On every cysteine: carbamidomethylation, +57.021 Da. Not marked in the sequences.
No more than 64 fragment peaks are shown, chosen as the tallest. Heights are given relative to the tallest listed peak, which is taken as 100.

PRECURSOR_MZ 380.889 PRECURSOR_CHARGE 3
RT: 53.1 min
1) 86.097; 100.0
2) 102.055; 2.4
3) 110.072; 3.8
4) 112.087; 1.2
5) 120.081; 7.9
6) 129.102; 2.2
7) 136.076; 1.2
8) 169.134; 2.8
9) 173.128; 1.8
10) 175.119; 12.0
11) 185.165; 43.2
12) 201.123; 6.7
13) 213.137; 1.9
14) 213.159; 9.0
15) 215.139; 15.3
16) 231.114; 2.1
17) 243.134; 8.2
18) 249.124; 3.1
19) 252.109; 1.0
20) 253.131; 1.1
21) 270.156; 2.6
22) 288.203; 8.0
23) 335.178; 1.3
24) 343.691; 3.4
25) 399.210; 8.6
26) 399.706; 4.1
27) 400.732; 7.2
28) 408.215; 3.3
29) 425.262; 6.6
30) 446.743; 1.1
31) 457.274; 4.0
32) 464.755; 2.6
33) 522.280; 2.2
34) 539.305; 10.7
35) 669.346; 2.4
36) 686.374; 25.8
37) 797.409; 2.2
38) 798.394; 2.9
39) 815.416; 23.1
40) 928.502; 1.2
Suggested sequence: LVIEFNHLR
Match probability: 99%
Mods: none; Formula: C53H85N15O13; Bond coverage: 7 of 8; Neutral mass: 1139.645 Da
Interpreted peaks:
1) 86.097; 100.0 = immonium L/I
2) 102.055; 2.4 = immonium E
3) 110.072; 3.8 = immonium H
4) 112.087; 1.2 = immonium R-17
5) 120.081; 7.9 = immonium F
6) 129.102; 2.2 = unknown
7) 136.076; 1.2 = unknown
8) 169.134; 2.8 = unknown
9) 173.128; 1.8 = unknown
10) 175.119; 12.0 = y1
11) 185.165; 43.2 = a2
12) 201.123; 6.7 = unknown
13) 213.137; 1.9 = y3^2+
14) 213.159; 9.0 = b2
15) 215.139; 15.3 = IE-28 internal
16) 231.114; 2.1 = unknown
17) 243.134; 8.2 = IE internal
18) 249.124; 3.1 = unknown
19) 252.109; 1.0 = NH internal
20) 253.131; 1.1 = unknown
21) 270.156; 2.6 = y4^2+
22) 288.203; 8.0 = y2
23) 335.178; 1.3 = y5-17^2+
24) 343.691; 3.4 = y5^2+
25) 399.210; 8.6 = y6-18^2+
26) 399.706; 4.1 = unknown
27) 400.732; 7.2 = unknown
28) 408.215; 3.3 = y6^2+
29) 425.262; 6.6 = y3
30) 446.743; 1.1 = unknown
31) 457.274; 4.0 = unknown
32) 464.755; 2.6 = y7^2+
33) 522.280; 2.2 = y4-17
34) 539.305; 10.7 = y4
35) 669.346; 2.4 = y5-17
36) 686.374; 25.8 = y5
37) 797.409; 2.2 = y6-18
38) 798.394; 2.9 = y6-17
39) 815.416; 23.1 = y6
40) 928.502; 1.2 = y7

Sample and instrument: Sample source (organism): Dreissena polymorpha. The proteins were cleaved with trypsin. Instrument: Q Exactive HF.